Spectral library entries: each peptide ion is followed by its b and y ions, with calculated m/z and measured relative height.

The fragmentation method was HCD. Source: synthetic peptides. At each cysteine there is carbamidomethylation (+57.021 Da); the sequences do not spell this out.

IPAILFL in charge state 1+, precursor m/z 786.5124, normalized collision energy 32
211.1441 11 b2
279.1703 9 y2
282.1812 100 b3
395.2653 82 b4
508.3493 18 b5
655.4178 4 b6
673.4283 7 y6

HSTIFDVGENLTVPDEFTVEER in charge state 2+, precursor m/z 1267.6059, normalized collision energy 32
175.1190 6 y1
225.0982 22 b2
304.1616 13 y2
326.1459 7 b3
433.2041 2 y3
439.2299 12 b4
586.2984 10 b5
633.3203 6 y5
701.3253 24 b6
780.3887 11 y6
800.3937 15 b7
857.4152 2 b8
909.4312 20 y7
986.4578 7 b9
1100.5007 9 b10
1121.5110 100 y9
1213.5848 11 b11
1220.5793 16 y10
1314.6324 7 b12
1321.6271 21 y11
1413.7009 19 b13
1434.7111 9 y12
1548.7540 11 y13
1677.7966 2 y14
1734.8181 18 y15
1833.8865 2 y16
1948.9135 2 y17

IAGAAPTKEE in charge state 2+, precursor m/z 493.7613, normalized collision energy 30
148.0604 4 y1
185.1284 57 b2
242.1499 26 b3
302.1529 10 y5^2+
313.1870 17 b4
337.6714 4 y6^2+
384.2242 9 b5
405.1980 12 y3
506.2457 6 y4
603.2985 100 y5
674.3356 40 y6
745.3727 6 y7
802.3941 89 y8
873.4312 49 y9

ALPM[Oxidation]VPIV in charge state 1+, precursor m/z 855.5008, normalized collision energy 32
185.1284 2 b2
231.1703 6 y2
282.1812 12 b3
328.2231 95 y3
427.2915 43 y4
429.2166 53 b4
528.2850 57 b5
625.3378 6 b6
671.3796 100 y6
784.4637 2 y7

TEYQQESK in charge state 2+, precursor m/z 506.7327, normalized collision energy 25
147.1128 4 y1
231.0975 65 b2
234.1448 10 y2
363.1874 3 y3
391.6876 12 y6^2+
394.1609 4 b3
456.2089 4 y7^2+
491.2460 8 y4
619.3046 14 y5
782.3679 100 y6

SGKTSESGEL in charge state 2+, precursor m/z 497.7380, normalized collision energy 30
132.1019 100 y1
145.0608 14 b2
261.1445 5 y2
273.1557 5 b3
339.1587 4 b7^2+
367.6694 5 b8^2+
374.2034 13 b4
432.1907 8 b9^2+
461.2354 6 b5
590.2780 22 b6
677.3101 20 b7
734.3315 42 b8
850.4153 6 y8
863.3741 71 b9

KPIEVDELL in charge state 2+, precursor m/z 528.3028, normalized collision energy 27
132.1019 47 y1
245.1860 13 y2
339.2391 4 b3
341.6921 2 b6^2+
406.2134 5 b7^2+
468.2816 3 b4
567.3501 7 b5
682.3770 11 b6
811.4196 100 b7
924.5037 77 b8

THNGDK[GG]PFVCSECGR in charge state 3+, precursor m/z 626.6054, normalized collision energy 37
175.1190 7 y1
232.1404 5 y2
239.1139 53 b2
353.1568 9 b3
384.1752 2 b6^2+
392.1711 19 y3
410.1783 3 b4
432.7016 1 b7^2+
506.2358 4 b8^2+
521.2137 13 y4
525.2052 18 b5
556.2366 4 y9^2+
608.2457 42 y5
763.3298 2 y12^2+
767.3431 14 b6
768.2763 100 y6
867.3447 48 y7
1011.4643 3 b8
1014.4131 20 y8
1111.4659 39 y9

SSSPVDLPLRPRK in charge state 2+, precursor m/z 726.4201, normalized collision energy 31
147.1128 1 y1
383.7560 5 y6^2+
400.2667 6 y3
440.2980 100 y7^2+
497.8115 2 y8^2+
573.2515 5 b6
595.8720 11 y10^2+
639.3881 6 y11^2+
653.3673 9 b12^2+
766.5046 5 y6
879.5887 5 y7
994.6156 2 y8
1052.5735 4 b10
1190.7368 1 y10

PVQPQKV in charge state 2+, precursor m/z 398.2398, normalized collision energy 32
118.0863 18 y1
197.1284 76 b2
246.1812 70 y2
325.1870 100 b3
374.2398 11 y3
422.2398 11 b4
471.2926 100 y4
550.2984 12 b5
599.3511 9 y5
698.4196 16 y6

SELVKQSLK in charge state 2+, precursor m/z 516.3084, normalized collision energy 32
147.1128 31 y1
217.0819 100 b2
260.1969 6 y2
330.1660 51 b3
347.2289 14 y3
351.7291 6 y6^2+
408.2711 59 y7^2+
429.2344 10 b4
443.2556 2 b8^2+
472.7924 14 y8^2+
475.2875 24 y4
603.3824 75 y5
685.3879 6 b6
702.4509 69 y6
772.4199 10 b7
815.5349 61 y7
885.5040 4 b8

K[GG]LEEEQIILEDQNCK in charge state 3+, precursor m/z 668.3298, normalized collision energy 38
147.1128 16 y1
307.1435 55 y2
356.2292 22 b2
372.1821 10 b5^2+
421.1864 43 y3
436.2114 6 b6^2+
485.2718 31 b3
549.2449 27 y4
614.3144 34 b4
664.2719 57 y5
743.3570 38 b5
793.3145 64 y6
871.4156 100 b6
906.3986 93 y7
984.4996 54 b7
1019.4826 31 y8
1097.5837 9 b8

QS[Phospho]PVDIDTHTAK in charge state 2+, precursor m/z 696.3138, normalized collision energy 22
147.1128 10 y1
218.1499 10 y2
296.0642 49 b2
319.1976 12 y3
456.2565 9 y4
548.7853 100 y10^2+
557.3042 32 y5
607.2123 16 b5
632.2845 17 y11^2+
672.3311 71 y6
720.2964 9 b6
785.4152 43 y7
835.3234 11 b7
900.4421 55 y8
999.5106 4 y9
1096.5634 62 y10

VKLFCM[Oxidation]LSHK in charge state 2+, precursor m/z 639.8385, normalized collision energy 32
147.1128 27 y1
228.1707 85 b2
284.1717 35 y2
341.2547 50 b3
371.2037 30 y3
469.7148 6 y7^2+
484.2878 11 y4
488.3231 7 b4
526.2568 22 y8^2+
566.7857 5 b9^2+
590.3043 57 y9^2+
631.3232 30 y5
791.3539 39 y6
908.4733 5 b7
938.4222 74 y7
995.5052 8 b8
1051.5063 100 y8